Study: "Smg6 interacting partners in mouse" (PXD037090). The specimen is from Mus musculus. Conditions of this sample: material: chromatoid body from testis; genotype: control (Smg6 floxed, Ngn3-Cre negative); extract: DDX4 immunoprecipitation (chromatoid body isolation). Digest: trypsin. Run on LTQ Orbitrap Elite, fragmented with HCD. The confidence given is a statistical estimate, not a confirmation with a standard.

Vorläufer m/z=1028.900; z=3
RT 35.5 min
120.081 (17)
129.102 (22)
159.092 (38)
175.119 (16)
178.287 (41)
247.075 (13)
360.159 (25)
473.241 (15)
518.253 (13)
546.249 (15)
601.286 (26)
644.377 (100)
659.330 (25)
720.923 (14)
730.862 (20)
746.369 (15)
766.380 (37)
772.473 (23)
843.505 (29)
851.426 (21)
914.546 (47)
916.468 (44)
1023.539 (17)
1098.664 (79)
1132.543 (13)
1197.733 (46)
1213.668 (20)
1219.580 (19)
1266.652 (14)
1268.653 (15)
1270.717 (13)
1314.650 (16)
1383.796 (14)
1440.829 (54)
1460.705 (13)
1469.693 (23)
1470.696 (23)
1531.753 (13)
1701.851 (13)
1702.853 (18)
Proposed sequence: FFNHLSAVSESIQALGWVALAAKPGPFVK
Estimated probability: 0.90
Lower-ranked matches: none close
Calculated mass: 3083.6597 Da | Matched intensity: 78% | Backbone bonds with an ion: 16 of 28 | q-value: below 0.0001 | Observed mass: 3083.678 Da | Residues the ladder does not order: F1-H4, A7-V8, S9-E10, I12-Q13, A19-L20, P24-K29
What each peak is: 644.38 (y6); 1098.66 (y11); 1440.83 (y14); 914.55 (y9); 1197.73 (y12); 916.47 (b8); 159.09 (immonium W); 766.38 (b14²⁺); 843.51 (y8); 601.29 (b11-H2O²⁺); 659.33 (b5); 772.47 (y7); 129.10 (y1-H2O); 851.43 (b16²⁺); 1213.67 (y24²⁺); 730.86 (b13²⁺); 1219.58 (b11); 1702.85 (b16 isotope); 120.08 (immonium F); 1314.65 (b12-H2O); 546.25 (b4); 746.37 (b6); 720.92 (y14²⁺); 1460.71 (b13); 518.25 (a4); 1531.75 (b14); 1701.85 (b16); 1132.54 (b10)